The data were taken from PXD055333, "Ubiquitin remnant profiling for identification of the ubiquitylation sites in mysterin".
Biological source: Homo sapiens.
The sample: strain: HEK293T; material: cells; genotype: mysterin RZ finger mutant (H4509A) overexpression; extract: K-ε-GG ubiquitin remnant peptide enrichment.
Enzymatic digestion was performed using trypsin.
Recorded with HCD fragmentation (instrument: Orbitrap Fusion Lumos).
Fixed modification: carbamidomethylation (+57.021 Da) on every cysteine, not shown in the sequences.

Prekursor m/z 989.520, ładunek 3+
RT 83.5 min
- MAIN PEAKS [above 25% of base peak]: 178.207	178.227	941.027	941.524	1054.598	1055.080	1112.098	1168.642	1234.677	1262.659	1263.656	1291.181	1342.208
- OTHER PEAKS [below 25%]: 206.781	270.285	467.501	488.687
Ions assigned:
ion	m/z
y16++	941.027
y16++ isotope	941.524
y18++	1054.598
y19++	1112.098
y20++	1168.642
y22++	1262.659
y23++	1291.181
First choice: IGNTGGMLDNILASK(+114.04)LYRPGSVAYVSR
Assignment confidence: tentative, 60%